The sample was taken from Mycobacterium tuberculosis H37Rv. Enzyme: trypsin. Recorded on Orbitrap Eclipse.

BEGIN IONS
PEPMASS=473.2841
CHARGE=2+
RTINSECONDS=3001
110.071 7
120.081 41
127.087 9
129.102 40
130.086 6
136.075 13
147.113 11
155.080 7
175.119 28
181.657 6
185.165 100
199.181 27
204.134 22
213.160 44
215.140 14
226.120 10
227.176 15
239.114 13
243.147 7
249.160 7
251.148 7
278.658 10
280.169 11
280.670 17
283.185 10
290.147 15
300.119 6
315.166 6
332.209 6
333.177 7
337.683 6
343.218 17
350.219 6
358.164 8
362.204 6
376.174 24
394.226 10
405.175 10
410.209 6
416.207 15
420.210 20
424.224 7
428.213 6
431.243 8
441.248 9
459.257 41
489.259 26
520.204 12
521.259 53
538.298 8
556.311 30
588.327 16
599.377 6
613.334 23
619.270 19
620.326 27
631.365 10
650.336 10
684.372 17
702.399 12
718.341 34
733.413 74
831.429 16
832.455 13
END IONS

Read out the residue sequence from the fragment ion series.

Precursor record: m/z 473.2841 | charge 2+ | neutral mass 944.554 Da.

The y ions, taken from the C-terminus, build up from water plus a proton (19.018):
y1 147.113: +128.095 = K
y2 204.134: +57.021 = G
y3 333.177: +129.043 = E
y4 420.210: +87.033 = S
y5 521.259: +101.049 = T
y6 620.326: +99.067 = V
y7 733.413: +113.087 = L/I
MH+ exceeds the last y ion by 212.15, corresponding to a gap, perhaps L/I + V

Reading, N- to C-terminus: [gap 212.15]LVTSEGK (unresolved stretches are given as masses). Any L could be I.

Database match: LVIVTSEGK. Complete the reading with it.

The gap of 212.15 is LV, calculated 212.152.
Total: 944.554 Da calculated, 944.554 Da from the precursor.

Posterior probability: 0.99
Explained peaks:
y_1-H2O: 129.102
y_1-NH3: 130.086
y_1: 147.113
a_2: 185.165
y_2: 204.134
b_2: 213.160
y_3-H2O: 315.166
y_3: 333.177
y_4: 420.210
y_5: 521.259
y_6: 620.326
y_7: 733.413
Apparently also in the isolation window: THHLVFAGPPGTGK, charge 3, m/z 473.59; its peaks: b_2 239.114, y_4 362.204, b_3 376.174, y_5 459.257, b_4 489.259, y_6 556.311, b_5 588.327, y_7 613.334, y_8 684.372